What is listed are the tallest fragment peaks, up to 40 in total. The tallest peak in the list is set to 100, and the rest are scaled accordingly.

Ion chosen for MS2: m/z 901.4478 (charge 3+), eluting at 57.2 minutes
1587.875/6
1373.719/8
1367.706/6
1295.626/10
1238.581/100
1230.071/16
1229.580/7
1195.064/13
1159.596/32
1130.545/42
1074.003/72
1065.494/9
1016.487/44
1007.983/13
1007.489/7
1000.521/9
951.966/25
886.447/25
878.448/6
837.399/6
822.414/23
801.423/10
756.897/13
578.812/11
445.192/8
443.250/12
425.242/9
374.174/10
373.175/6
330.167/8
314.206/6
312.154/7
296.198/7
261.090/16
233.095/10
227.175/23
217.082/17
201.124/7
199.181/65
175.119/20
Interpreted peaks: 175.119 (y1); 801.423 (y8); 1000.521 (y10); 578.812 (y11^2); 756.897 (y14^2); 822.414 (y15^2); 886.447 (y16^2); 951.966 (y17^2); 1016.487 (y18^2); 1074.003 (y19^2); 1130.545 (y20^2); 1195.064 (y21^2); 1238.581 (y22^2); 227.175 (b2); 314.206 (b3); 443.250 (b4); 1367.706 (y13-17); 1007.489 (y18-18^2); 1007.983 (y18-17^2); 1065.494 (y19-17^2); 1229.580 (y22-18^2); 1230.071 (y22-17^2); 296.198 (b3-18); 425.242 (b4-18); 199.181 (a2); 201.124 (int(IS)); 217.082 (int(SE)); 233.095 (int(EM-28)); 261.090 (int(EM)); 312.154 (int(ISE-18)); 330.167 (int(ISE)); 445.192 (int(SEID))
Match: IISEIDEMQMQVERAQGLANAAER (secure)
Modifications: none | Molecular formula: C111H188N34O40S2 | Error: +1.9 ppm

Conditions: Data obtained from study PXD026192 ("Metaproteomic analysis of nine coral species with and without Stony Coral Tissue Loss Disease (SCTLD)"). Experimental condition: organism: Pseudodiploria strigosa; material: coral nubbin (tissue with skeleton). Digestion was done with trypsin. MS used: Orbitrap Fusion Lumos.